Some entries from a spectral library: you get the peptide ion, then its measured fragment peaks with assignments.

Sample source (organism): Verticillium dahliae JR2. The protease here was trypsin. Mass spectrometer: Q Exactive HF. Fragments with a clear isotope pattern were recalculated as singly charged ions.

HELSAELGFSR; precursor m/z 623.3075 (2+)
172.071  5
175.119  34 "y1"
183.113  12
184.072  4
185.166  3
193.097  23
200.140  3
201.124  21
221.091  4
223.113  4
226.119  9
227.103  4
229.118  9
239.114  12 "a2"
244.129  10
249.099  14 "b2-H2O"
249.162  4
267.109  43 "b2"
302.640  5
322.671  10
334.177  8
335.136  9
362.182  12 "b3-H2O"
377.178  4
380.196  3 "b3"
444.282  18
449.211  4 "b4-H2O"
466.241  5 "y4"
469.204  10
515.320  12
520.278  5
530.606  3
547.284  48
570.255  3
571.279  4
577.292  3
579.324  8 "y5"
608.787  3
630.342  4
638.302  13
644.336  100
652.299  9
674.316  43
688.835  3
691.338  41 "y6-NH3"
744.390  25
776.435  4
779.403  8 "y7"
786.385  4
787.396  11
790.398  4
804.429  37
807.400  28
866.439  27 "y8"
903.514  4
918.440  3
979.522  59 "y9"
1004.542  15
1108.553  34 "y10"
1149.552  7
1296.758  21
1358.633  25
1457.707  5
1475.719  20
How sure: 90%

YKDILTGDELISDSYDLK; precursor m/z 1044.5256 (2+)
147.113  11 "y1"
201.124  6 "int(IS)"
226.119  8
229.118  9 "int(DI)"
242.186  5 "y2-H2O"
247.145  6
254.114  5
260.197  34 "y2"
272.124  12
275.139  8 "b2-NH3"
292.166  39 "b2"
297.192  5
325.186  7
342.203  12 "int(DIL)"
357.214  9 "y3-H2O"
366.130  7 "int(DSY)"
375.225  14 "y3"
385.209  35
389.182  8 "b3-H2O"
407.193  56 "b3"
415.181  4 "int(GDEL)"
443.252  6 "int(DILT)"
470.298  11 "int(KDIL)"
492.283  17 "a4"
498.293  16
516.231  7
520.277  37 "b4"
538.289  9 "y4"
568.181  5
605.367  14 "a5"
621.326  5
625.320  42 "y5"
629.315  8
633.363  26 "b5"
681.270  7
716.399  9 "b6-H2O"
734.411  16 "b6"
740.347  15 "y6"
827.379  60 "y7"
906.458  12 "b8"
940.464  24 "y8"
962.999  4 "y17^2+"
1035.514  19
1053.549  18 "y9"
1148.584  14 "b10"
1161.614  10
1182.590  18 "y10"
1196.495  7
1261.667  16 "b11"
1297.621  14 "y11"
1309.577  6
1354.637  66 "y12"
1437.678  7 "y13-H2O"
1455.685  100 "y13"
1463.726  7 "b13"
1486.774  16
1550.760  5 "b14"
1568.768  65 "y14"
1681.852  17 "y15"
1796.886  18 "y16"
1828.872  7
1925.979  5
2088.039  81 "parent"
2890.489  10
How sure: 99%

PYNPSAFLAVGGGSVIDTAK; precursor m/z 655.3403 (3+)
136.076  8 "Imm-Y"
143.118  25 "int(AV-CO)"
145.097  6 "int(TA-CO)"
147.113  5 "y1"
157.134  4
159.092  5
171.113  14 "int(AV)"
173.092  9 "int(TA)"
173.129  6
175.119  12
187.108  6 "int(SV)"
207.113  7
219.150  13
233.127  4 "a2"
247.145  8
254.150  28
261.122  4 "b2"
272.124  18
272.160  15
286.140  12
297.192  5
312.182  7
319.198  13 "y3"
325.187  25
340.160  4
343.199  10
362.171  5
375.164  16 "b3"
383.218  5
419.191  11
434.225  18 "y4"
484.260  4
516.287  4
541.287  23
547.309  20 "y5"
587.320  9 "int(PSAFLA)"
612.278  8 "b6-H2O"
630.289  27 "b6"
646.379  8 "y6"
688.351  17
709.391  7
733.410  8 "y7"
759.390  21
760.360  10
777.357  69 "b7"
783.538  5
790.435  9 "y8"
847.452  35 "y9"
856.445  4
873.419  5 "b8-NH3"
874.415  21
885.513  6
886.464  6 "y10-H2O"
890.439  41 "b8"
904.475  100 "y10"
944.448  12 "b9-NH3"
961.479  32 "b9"
989.443  93
1003.540  18 "y11"
1074.580  8 "y12"
1088.513  41
1235.582  29
1257.578  8
1257.587  9
How sure: 99%